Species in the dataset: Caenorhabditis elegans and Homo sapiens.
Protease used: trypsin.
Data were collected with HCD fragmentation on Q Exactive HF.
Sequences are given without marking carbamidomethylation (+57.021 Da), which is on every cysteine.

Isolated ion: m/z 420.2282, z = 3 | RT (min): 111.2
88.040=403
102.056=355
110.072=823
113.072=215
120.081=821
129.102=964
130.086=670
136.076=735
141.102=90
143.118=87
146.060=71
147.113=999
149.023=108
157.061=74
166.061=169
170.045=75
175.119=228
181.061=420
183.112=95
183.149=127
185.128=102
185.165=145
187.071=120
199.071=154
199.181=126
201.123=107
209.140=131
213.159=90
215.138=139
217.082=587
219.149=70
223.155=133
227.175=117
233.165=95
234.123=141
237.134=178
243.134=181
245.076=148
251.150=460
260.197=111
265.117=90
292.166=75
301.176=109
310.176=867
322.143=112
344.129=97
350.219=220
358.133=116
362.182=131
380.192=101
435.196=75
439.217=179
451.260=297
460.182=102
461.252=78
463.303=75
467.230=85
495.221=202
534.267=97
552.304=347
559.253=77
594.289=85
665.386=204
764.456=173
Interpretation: DELHVILEYK
Estimated probability: 99%
Modifications: none | Chemical formula: C58H91N13O18 | Matched intensity: 70% | Backbone bonds with an ion: 8 of 9 | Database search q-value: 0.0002 | Source protein: Probable ADP-dependent glucokinase (C50D2.7, Q86S40) | Protein positions: 197-206 | Taxon: Caenorhabditis elegans | Order not shown by the fragments: D1-E2
Fragment matches:
147.11 y(1)+
129.10 y(1)-H2O+
310.18 y(2)+
110.07 Imm-H
136.08 Imm-Y
130.09 y(1)-NH3+
217.08 a(2)+
251.15 int(LH)
88.04 a(1)+
102.06 Imm-E
552.30 y(4)+
451.26 y(7)++
350.22 int(LHV)
665.39 y(5)+
495.22 b(4)+
243.13 int(EL)
439.22 y(3)+
237.13 int(HV)
764.46 y(6)+
245.08 b(2)+
185.17 int(VI-CO)
215.14 int(EL-CO)
223.16 int(LH-CO)
209.14 int(HV-CO)
362.18 int(ELH-H2O)
199.18 int(IL-CO)
227.18 int(IL)
301.18 y(7)+++
380.19 int(ELH)
213.16 int(VI)
594.29 b(5)+
463.30 int(LHVI)
292.17 y(2)-H2O+